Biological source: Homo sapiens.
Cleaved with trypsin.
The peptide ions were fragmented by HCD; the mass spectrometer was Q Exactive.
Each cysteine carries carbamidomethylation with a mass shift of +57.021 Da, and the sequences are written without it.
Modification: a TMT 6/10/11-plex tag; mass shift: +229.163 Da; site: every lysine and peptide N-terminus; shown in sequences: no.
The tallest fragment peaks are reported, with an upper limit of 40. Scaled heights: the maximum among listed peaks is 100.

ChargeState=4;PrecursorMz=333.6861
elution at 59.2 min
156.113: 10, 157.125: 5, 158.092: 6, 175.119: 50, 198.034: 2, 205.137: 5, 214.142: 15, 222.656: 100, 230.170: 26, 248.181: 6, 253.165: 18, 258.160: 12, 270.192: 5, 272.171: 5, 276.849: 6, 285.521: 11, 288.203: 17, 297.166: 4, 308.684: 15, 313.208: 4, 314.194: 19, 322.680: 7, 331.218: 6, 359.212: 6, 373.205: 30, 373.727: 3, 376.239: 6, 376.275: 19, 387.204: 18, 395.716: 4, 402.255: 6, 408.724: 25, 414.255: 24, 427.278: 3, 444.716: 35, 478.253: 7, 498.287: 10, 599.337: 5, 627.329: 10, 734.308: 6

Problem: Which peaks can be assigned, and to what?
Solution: 158.092 y1-NH3, 175.119 y1, 214.142 y3-NH3++, 222.656 y3++, 230.170 tag ion, 258.160 b2++, 270.192 internal-LR, 313.208 y2-H2O, 314.194 y2-NH3, 322.680 b3++, 331.218 y2, 359.212 b1, 387.204 b4++, 427.278 y3-NH3, 444.716 b5++, 478.253 y7-H2O++, 498.287 b2-NH3, 627.329 b3-NH3

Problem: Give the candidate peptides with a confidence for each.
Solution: EREEDLRR
Est. probability: 0.99

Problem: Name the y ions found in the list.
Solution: y1, y2 and y3.

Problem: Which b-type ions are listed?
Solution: b1, b2, b3, b4 and b5.

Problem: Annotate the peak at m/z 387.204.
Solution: m/z: 387.204 | Ion: b4++ | Description: the first 4 residues (EREE), charge 2+